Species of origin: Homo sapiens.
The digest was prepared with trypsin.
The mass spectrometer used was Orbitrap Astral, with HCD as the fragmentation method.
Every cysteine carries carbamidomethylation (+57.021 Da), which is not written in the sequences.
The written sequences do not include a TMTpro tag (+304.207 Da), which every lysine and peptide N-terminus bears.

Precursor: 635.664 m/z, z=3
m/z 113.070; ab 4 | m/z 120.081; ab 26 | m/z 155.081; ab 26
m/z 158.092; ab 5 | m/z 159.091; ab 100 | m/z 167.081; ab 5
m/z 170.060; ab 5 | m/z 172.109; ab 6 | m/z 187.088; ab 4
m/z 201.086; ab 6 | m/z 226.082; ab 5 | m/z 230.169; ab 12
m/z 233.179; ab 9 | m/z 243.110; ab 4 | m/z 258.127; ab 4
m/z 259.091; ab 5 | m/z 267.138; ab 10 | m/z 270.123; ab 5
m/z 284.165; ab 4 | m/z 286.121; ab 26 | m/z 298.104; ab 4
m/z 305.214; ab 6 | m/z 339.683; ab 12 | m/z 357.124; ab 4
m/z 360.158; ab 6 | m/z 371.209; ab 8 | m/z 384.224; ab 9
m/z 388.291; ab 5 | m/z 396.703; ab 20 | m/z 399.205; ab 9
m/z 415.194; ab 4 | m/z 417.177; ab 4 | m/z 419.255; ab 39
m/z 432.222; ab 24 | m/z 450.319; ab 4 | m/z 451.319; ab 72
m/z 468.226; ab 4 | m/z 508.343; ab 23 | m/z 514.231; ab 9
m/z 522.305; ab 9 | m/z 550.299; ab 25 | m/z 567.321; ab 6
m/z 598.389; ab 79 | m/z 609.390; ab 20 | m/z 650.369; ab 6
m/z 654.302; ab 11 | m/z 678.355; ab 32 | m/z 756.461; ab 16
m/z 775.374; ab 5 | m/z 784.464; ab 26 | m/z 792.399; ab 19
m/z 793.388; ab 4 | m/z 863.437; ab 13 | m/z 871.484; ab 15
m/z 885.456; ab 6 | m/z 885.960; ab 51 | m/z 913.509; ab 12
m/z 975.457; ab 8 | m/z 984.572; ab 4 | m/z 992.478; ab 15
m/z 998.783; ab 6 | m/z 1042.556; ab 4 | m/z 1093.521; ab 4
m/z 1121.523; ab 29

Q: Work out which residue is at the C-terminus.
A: Lysine (K).

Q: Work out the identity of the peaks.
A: 451.319 y1, 598.389 y2, 784.464 y3, 913.509 y4, 1042.556 y5, 419.255 b1, 550.299 b2, 678.355 b3, 792.399 b4, 863.437 b5, 992.478 b6, 1121.523 b7, 384.224 y3-NH3 2+, 775.374 b4-NH3, 975.457 b6-NH3, 522.305 a2, 650.369 a3, 1093.521 a7, 201.086 int. AE, 243.110 int. QN, 259.091 int. EE, 120.081 F immonium, 159.091 W immonium, 305.214 cleaved tag

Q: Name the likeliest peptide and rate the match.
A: NMQNAEEWFK 0.99

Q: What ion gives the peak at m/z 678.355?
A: m/z 678.355 is labelled b3, which refers to the first 3 residues (NMQ), charge 1+.